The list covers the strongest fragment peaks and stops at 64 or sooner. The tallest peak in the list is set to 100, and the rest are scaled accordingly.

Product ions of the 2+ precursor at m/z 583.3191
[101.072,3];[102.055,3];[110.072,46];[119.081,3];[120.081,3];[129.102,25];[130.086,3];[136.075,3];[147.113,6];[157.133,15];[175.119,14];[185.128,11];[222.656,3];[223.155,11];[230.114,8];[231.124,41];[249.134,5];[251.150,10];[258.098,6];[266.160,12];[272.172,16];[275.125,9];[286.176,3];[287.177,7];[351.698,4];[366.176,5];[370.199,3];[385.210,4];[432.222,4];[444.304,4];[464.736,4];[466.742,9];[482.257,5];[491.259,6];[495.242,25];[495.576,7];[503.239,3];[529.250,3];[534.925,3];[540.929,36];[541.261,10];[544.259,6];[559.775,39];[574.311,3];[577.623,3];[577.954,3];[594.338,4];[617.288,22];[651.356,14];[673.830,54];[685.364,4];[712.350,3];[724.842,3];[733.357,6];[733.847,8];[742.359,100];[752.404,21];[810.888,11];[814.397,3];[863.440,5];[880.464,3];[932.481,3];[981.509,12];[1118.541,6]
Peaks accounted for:
m/z 101.072: Q immonium
m/z 110.072: H immonium
m/z 129.102: y(1)-H2O
m/z 130.086: y(1)-NH3
m/z 147.113: y(1)
m/z 157.133: a(2)
m/z 185.128: b(2)
m/z 286.176: b(3)
m/z 432.222: y(8)-NH3++
m/z 482.257: y(9)-H2O++
m/z 491.259: y(9)++
m/z 574.311: precursor-H2O++
m/z 594.338: y(5)
m/z 651.356: y(6)
m/z 752.404: y(7)
m/z 863.440: y(8)-NH3
m/z 880.464: y(8)
m/z 981.509: y(9)
Proposed peptide: ALTQTGGPH(+57.02)VK (70%); or other (30%)

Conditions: Sample species: Mus musculus. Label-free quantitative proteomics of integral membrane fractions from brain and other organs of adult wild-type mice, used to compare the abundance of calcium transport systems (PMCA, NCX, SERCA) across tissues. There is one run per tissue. Recorded for this sample: genotype: wild type; material: bladder; extract: integral membrane fraction (carbonate-extracted); time: adult. Digestion: trypsin.